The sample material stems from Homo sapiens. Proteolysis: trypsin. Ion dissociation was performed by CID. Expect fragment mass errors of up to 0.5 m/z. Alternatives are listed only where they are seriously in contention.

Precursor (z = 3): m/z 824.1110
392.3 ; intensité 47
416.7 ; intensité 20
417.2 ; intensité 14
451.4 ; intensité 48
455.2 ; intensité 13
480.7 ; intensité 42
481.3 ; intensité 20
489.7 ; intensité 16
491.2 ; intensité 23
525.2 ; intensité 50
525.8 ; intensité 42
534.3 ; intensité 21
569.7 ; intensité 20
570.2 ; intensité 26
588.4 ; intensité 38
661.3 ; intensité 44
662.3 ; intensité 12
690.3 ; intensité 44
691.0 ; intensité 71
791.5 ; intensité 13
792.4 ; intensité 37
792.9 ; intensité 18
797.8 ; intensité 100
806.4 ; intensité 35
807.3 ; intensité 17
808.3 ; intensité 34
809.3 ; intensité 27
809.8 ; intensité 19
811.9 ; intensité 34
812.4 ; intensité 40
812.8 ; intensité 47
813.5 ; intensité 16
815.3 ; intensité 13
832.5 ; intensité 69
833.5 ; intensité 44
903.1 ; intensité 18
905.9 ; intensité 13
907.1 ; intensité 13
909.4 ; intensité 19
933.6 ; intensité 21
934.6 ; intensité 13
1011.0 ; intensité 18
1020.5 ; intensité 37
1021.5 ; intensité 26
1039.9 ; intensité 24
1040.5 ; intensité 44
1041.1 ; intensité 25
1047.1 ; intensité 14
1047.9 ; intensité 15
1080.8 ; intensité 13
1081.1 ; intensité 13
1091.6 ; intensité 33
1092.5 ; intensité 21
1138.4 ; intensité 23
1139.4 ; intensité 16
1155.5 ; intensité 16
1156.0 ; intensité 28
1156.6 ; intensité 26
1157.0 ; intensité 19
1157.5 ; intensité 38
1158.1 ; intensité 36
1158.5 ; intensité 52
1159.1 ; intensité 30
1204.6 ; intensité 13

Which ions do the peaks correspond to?
y(1) = 451.4 | y(2) = 588.4 | y(4) = 832.5 | y(4)++ = 416.7 | y(5) = 933.6 | y(6) = 1020.5 | y(7) = 1091.6 | y(8) = 1204.6 | y(17)++ = 1040.5 | b(1) = 392.3 | b(4) = 661.3 | b(5) = 808.3 | b(6) = 909.4 | b(9) = 1138.4 | b(9)++ = 569.7 | b(11)++ = 690.3 | b(17)++ = 1011.0 | b(4) isotope = 662.3 | y(4) isotope = 833.5 | y(5) isotope = 934.6 | y(6) isotope = 1021.5 | y(7) isotope = 1092.5 | b(9) isotope = 1139.4

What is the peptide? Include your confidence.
{"[+304.2071]-SPGDFTSAAQLASTPFHK[+304.2071]": 0.99}

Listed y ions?
y1, y2, y4, y5, y6, y7, y8 and y17.

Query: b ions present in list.
b1, b4, b5, b6, b9, b11 and b17.

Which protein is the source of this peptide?
Mitotic checkpoint serine/threonine-protein kinase BUB1 (BUB1, O43683), residues 596 to 613.

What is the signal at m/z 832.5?
It is y(4) at m/z 832.5: the last 4 residues (PFHK), charge 1+.